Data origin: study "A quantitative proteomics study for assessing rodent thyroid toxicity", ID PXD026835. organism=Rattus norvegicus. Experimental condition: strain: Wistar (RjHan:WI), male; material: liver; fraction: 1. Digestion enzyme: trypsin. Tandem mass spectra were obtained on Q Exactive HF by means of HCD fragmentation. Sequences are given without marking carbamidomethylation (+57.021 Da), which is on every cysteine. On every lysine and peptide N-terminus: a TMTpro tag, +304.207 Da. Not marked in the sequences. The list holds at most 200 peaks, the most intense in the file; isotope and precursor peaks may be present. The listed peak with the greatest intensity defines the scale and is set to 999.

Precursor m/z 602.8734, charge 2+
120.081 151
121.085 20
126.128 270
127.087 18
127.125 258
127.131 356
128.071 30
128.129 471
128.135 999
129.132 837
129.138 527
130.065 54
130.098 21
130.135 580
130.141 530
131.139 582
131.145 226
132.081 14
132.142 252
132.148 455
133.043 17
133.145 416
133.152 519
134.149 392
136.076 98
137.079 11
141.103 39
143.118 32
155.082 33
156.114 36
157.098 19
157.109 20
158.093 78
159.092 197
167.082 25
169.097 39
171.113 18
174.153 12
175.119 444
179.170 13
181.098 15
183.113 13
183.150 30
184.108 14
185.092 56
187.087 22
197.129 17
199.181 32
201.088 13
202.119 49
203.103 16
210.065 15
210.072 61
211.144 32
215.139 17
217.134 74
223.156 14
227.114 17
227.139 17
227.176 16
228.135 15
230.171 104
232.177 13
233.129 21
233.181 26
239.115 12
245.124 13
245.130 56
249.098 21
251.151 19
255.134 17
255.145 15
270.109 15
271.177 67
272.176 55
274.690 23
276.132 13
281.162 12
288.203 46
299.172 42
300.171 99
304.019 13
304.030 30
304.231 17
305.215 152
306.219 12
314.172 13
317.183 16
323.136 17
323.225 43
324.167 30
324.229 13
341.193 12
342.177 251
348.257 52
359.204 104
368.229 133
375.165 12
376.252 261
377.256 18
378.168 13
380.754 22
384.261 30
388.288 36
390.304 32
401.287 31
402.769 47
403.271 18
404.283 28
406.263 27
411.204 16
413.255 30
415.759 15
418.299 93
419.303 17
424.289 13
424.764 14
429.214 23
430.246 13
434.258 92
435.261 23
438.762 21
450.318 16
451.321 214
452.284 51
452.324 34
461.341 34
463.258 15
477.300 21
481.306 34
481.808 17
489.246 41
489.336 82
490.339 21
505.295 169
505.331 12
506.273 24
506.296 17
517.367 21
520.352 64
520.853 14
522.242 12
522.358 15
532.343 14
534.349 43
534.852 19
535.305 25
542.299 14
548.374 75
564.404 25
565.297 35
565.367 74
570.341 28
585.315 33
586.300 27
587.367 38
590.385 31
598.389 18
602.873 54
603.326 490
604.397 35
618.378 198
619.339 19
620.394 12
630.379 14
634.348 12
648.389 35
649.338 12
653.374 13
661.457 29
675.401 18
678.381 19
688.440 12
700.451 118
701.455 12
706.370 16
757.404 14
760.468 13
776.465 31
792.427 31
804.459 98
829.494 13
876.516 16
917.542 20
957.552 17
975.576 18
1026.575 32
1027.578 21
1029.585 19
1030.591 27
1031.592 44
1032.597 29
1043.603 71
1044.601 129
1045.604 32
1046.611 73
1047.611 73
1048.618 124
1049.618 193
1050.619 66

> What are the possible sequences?
AEIWLIR
ID confidence: confident, 99%

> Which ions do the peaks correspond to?
reporter ion = 128.135; reporter ion = 129.132; reporter ion = 131.139; reporter ion = 130.135; reporter ion = 130.141; reporter ion = 129.138; reporter ion = 133.152; reporter ion = 128.129; reporter ion = 132.148; y1 = 175.119; reporter ion = 133.145; reporter ion = 134.149; reporter ion = 127.131; reporter ion = 126.128; b1 = 376.252; reporter ion = 127.125; reporter ion = 132.142; reporter ion = 131.145; b3 = 618.378; imm(W) = 159.092; b2 = 505.295; cleaved tag = 305.215; y5 = 700.451; b4 = 804.459; y1-NH3 = 158.093; y2-NH3 = 271.177; p 2+ = 602.873; a1 = 348.257; y2 = 288.203; y4 = 587.367; y3 = 401.287; a3 = 590.385; a4 = 776.465; y3-NH3 = 384.261; internal IWL = 413.255; y4-NH3 = 570.341; internal EIW = 429.214; a2 = 477.300; y1-H2O = 157.109; b5 = 917.542; b1 isotope = 377.256; b2 isotope = 506.296; internal EIW-H2O = 411.204; internal EIWL = 542.299; y6 = 829.494; y5 isotope = 701.455; cleaved tag isotope = 306.219

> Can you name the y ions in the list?
y1, y2, y3, y4, y5 and y6.